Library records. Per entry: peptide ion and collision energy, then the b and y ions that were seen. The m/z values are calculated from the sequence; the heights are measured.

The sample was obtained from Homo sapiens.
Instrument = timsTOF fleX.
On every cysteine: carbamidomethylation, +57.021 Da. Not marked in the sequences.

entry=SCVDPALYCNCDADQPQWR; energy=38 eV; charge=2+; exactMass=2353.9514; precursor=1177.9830
462.165 (729) (b4) | 586.310 (729) (y4) | 714.368 (1000) (y5) | 906.403 (700) (b8) | 1180.476 (657) (b10) | 1455.534 (271) (b12)
//

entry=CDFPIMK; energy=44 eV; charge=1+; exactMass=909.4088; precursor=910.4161
276.065 (567) (b2) | 278.153 (198) (y2) | 391.237 (504) (y3) | 423.133 (585) (b3) | 488.290 (1000) (y4) | 520.186 (676) (b4)
633.270 (613) (b5) | 635.359 (982) (y5) | 764.311 (541) (b6)
//

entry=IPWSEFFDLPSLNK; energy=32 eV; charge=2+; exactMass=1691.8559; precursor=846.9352
397.223 (570) (b3) | 558.325 (711) (y5) | 613.298 (1000) (b5) | 671.409 (556) (y6) | 786.436 (452) (y7) | 933.504 (67) (y8)
1022.462 (252) (b8) | 1209.615 (363) (y10) | 1296.647 (526) (y11) | 1319.631 (548) (b11)
//

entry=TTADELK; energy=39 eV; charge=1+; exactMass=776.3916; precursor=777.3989
260.197 (663) (y2) | 274.140 (598) (b3) | 504.266 (1000) (y4) | 518.209 (772) (b5) | 631.293 (500) (b6)
//

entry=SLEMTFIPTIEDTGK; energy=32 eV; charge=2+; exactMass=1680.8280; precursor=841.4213
305.182 (276) (y3) | 330.166 (412) (b3) | 420.209 (96) (y4) | 461.206 (386) (b4) | 549.251 (228) (y5) | 562.254 (215) (b5)
662.336 (88) (y6) | 709.323 (303) (b6) | 763.383 (211) (y7) | 822.407 (360) (b7) | 860.436 (1000) (y8) | 919.459 (215) (b8)
973.520 (526) (y9) | 1120.589 (158) (y10) | 1133.591 (202) (b10) | 1221.636 (118) (y11) | 1352.677 (206) (y12) | 1481.719 (79) (y13)
//